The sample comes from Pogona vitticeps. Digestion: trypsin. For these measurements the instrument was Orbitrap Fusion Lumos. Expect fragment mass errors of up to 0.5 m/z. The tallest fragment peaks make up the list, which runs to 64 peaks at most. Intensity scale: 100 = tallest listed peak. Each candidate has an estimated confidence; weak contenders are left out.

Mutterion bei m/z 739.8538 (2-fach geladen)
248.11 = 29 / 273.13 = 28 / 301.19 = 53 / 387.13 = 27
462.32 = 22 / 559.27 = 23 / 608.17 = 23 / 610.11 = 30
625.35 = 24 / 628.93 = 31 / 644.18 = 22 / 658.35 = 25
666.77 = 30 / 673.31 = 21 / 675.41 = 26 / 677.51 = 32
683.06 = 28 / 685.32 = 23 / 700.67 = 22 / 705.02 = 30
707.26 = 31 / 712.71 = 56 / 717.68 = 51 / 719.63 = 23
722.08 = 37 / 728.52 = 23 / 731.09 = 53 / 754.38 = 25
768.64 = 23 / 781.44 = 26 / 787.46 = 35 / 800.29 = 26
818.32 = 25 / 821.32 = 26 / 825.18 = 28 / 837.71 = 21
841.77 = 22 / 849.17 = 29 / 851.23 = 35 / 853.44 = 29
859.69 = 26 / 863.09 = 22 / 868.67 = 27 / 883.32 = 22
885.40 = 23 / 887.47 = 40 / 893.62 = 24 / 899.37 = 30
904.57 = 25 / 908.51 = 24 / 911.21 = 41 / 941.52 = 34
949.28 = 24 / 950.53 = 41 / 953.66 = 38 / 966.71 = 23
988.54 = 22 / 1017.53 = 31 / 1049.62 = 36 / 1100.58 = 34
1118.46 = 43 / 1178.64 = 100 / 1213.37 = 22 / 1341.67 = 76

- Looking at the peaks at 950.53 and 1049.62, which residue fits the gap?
  Gap: 99.09 | Match: valine (V) | Residue mass: 99.07

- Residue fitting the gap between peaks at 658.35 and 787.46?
  Observed difference: 129.11. Matching residue: glutamate (E). Residue mass: 129.04.

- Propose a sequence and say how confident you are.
  HYEVEETETITK
ID confidence: 0.99
Could also be: nothing close

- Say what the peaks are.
  248.11 → y2
273.13 → a2
301.19 → b2
462.32 → y4
658.35 → b5
675.41 → y6-NH3
731.09 → prec-H2O++
787.46 → b6
950.53 → y8
1017.53 → b8
1049.62 → y9
1118.46 → b9
1178.64 → y10
1341.67 → y11

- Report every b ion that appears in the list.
  b2, b5, b6, b8 and b9.

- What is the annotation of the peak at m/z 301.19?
  At m/z 301.19: b2, corresponding to the first 2 residues (HY), charge 1+.

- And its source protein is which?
  Caldesmon isoform X1 (CALD1, A0A6J0V6C4), residues 160 to 171.